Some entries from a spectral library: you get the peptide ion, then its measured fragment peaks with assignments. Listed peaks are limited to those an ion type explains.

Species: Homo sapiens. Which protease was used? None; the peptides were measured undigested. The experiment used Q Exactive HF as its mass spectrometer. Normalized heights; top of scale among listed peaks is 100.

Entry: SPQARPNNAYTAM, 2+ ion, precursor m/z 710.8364
101.072 = 4.3 Imm-Q
104.053 = 4.6 Imm-M
136.076 = 25.6 Imm-Y
145.098 = 7.8 TA-CO internal
150.059 = 20.7 y1
157.098 = 4.6 a2
173.093 = 18.4 TA internal
221.096 = 17.8 y2
226.119 = 3.7 PQ internal
247.108 = 4.4 YT-H2O internal
265.119 = 4.7 YT internal
313.151 = 1.9 b3
322.144 = 6.2 y3
397.185 = 4.0 PNNA internal
453.257 = 2.0 PQAR internal
459.732 = 2.2 b9-H2O++
460.226 = 7.4 b9-NH3++
540.290 = 11.5 b5
636.312 = 2.9 b12++
865.431 = 24.5 b8
908.471 = 26.8 a9
919.440 = 2.5 b9-NH3
936.467 = 100.0 b9
1071.532 = 36.5 a10
1099.529 = 61.5 b10
1108.519 = 5.2 y10
1172.584 = 3.1 a11
1200.580 = 30.0 b11
1253.603 = 5.7 b12-H2O
1271.624 = 5.1 b12
Match confidence: 99%

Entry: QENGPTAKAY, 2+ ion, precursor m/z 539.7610
84.045 = 37.4 Imm-E-H2O
84.082 = 50.7 Imm-K-NH3
87.056 = 6.0 Imm-N
101.071 = 25.8 a1
102.055 = 46.4 Imm-E
136.076 = 28.9 Imm-Y
182.081 = 40.3 y1
230.114 = 11.9 a2
240.098 = 6.7 b2-H2O
241.082 = 38.7 b2-NH3
253.118 = 16.7 y2
258.109 = 5.5 b2
325.679 = 7.6 y6++
355.124 = 17.9 b3-NH3
381.213 = 17.4 y3
398.240 = 6.4 PTAK internal
412.145 = 7.7 b4-NH3
440.221 = 17.9 b9-H2O++
452.250 = 16.1 y4
530.756 = 5.9 precursor-H2O++
650.352 = 7.8 y6
680.296 = 15.6 b7-H2O
707.373 = 7.5 y7
808.391 = 6.2 b8-H2O
821.410 = 100.0 y8
Match confidence: 99%

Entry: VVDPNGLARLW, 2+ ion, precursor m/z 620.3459
86.097 = 23.5 Imm-L/I
171.149 = 25.7 a2
199.144 = 6.6 b2
455.249 = 4.5 y8-NH3++
545.320 = 13.8 y4
715.422 = 9.6 y6
829.471 = 14.1 y7
926.519 = 100.0 y8
1041.549 = 10.5 y9
Match confidence: 99%

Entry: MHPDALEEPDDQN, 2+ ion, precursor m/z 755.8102
133.061 = 7.8 y1
213.088 = 10.2 PD internal
244.094 = 13.0 y2-NH3
269.107 = 26.1 b2
328.115 = 21.2 PDD internal
376.146 = 5.6 y3
397.208 = 6.6 PDAL internal
456.173 = 25.2 PDDQ internal
571.201 = 14.4 y5-NH3
588.227 = 47.7 y5
655.293 = 25.7 PDALEE internal
665.310 = 12.7 b6
794.349 = 48.5 b7
923.391 = 100.0 b8
1250.504 = 11.8 b11
Match confidence: 99%

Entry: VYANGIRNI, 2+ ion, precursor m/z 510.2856
72.082 = 44.8 Imm-V
86.097 = 74.6 Imm-L/I
87.056 = 5.7 Imm-N
132.102 = 10.1 y1
136.076 = 89.4 Imm-Y
207.113 = 5.0 YA-CO internal
235.108 = 7.4 YA internal
235.144 = 63.8 a2
263.139 = 19.5 b2
402.246 = 7.4 y3
572.353 = 14.3 y5
669.369 = 5.1 y6-NH3
686.396 = 37.8 y6
740.407 = 10.2 y7-NH3
757.434 = 100.0 y7
774.427 = 16.1 b7
903.473 = 2.1 y8-NH3
920.498 = 29.7 y8
Match confidence: 99%

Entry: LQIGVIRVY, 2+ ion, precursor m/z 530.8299
84.045 = 1.6 Imm-Q-NH3
86.097 = 55.5 Imm-L/I
136.076 = 1.5 Imm-Y
214.155 = 4.0 a2
225.124 = 12.0 b2-NH3
242.150 = 47.7 b2
270.181 = 1.8 IGV internal
355.234 = 1.6 b3
426.283 = 1.1 GVIR internal
437.251 = 2.9 y3
550.336 = 12.5 y4
649.402 = 4.6 y5
706.426 = 66.4 y6
819.510 = 100.0 y7
930.545 = 6.5 y8-NH3
947.566 = 1.2 y8
Match confidence: 99%